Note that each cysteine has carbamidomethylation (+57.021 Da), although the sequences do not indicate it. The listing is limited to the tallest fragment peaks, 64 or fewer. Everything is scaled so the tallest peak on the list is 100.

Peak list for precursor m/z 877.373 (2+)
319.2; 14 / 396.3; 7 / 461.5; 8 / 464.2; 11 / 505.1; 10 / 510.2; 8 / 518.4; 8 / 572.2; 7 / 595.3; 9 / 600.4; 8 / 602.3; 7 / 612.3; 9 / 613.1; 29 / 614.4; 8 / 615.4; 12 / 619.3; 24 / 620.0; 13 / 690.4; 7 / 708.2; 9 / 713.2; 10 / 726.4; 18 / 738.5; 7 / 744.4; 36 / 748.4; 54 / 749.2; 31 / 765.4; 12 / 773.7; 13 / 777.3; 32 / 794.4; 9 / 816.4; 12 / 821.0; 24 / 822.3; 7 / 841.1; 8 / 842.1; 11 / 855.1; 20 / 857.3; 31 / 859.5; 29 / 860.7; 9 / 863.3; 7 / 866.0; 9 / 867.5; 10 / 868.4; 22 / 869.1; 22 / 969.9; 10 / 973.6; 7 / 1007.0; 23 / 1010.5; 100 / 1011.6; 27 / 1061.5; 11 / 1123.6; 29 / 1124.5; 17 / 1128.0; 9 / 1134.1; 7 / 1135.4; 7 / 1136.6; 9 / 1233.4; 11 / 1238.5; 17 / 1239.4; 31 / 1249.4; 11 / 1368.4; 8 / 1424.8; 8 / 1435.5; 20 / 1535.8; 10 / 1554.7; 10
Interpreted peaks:
- y3, 319.2
- y6-NH3, 602.3
- y6, 619.3
- y11^2+, 620.0
- b7-H2O, 726.4
- b7, 744.4
- y7, 748.4
- y7 M+1, 749.2
- y14^2+, 777.3
- y15^2+, 821.0
- b8-H2O, 857.3
- precursor-H2O^2+, 868.4
- y9, 1010.5
- y9 M+1, 1011.6
- y10, 1123.6
- y10 M+1, 1124.5
- b10, 1135.4
- y11, 1238.5
- b11, 1249.4
- y13, 1424.8
- b13, 1435.5
Plausible peptides:
- ISEGEDLMMENADSGR (prob. 0.99)
Share of listed intensity explained: 52% | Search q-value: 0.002

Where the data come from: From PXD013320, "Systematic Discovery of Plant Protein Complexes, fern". Taxon: Ceratopteris richardii. Sample conditions: run type: fraction series; material: frond extract; extract: native extract, size exclusion chromatography. Peptides were produced with trypsin as the protease. Measured on Orbitrap Fusion. Fragments were measured at unit resolution, so match them within 0.5 m/z.